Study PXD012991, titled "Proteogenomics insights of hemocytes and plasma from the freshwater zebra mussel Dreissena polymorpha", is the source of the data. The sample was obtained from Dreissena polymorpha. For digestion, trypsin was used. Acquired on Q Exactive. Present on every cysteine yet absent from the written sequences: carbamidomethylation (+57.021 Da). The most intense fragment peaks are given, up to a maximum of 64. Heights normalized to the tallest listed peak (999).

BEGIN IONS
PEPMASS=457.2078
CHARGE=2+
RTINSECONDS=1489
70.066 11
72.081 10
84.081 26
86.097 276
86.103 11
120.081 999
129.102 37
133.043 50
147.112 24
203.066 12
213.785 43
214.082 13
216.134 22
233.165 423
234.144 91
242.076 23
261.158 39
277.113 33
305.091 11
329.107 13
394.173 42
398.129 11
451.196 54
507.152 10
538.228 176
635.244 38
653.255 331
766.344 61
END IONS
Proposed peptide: FLDSGCSK
Match confidence: very strong, 99%
PTMs: only the fixed ones; Mass error: -0.1 ppm; Explained intensity: 94%; Cleavages seen: 7 of 7; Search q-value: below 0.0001; Taxon: Dreissena polymorpha; Residues the ladder does not order: none
Ions assigned:
mz,ion
84.081,K-NH3 immonium
86.097,L/I immonium
120.081,F immonium
129.102,y1-H2O
133.043,C(cam) immonium
147.112,y1
203.066,int(DS)
216.134,y2-H2O
233.165,a2
234.144,y2
261.158,b2
305.091,int(SGC)
394.173,y3
451.196,y4
538.228,y5
635.244,y6-H2O
653.255,y6
766.344,y7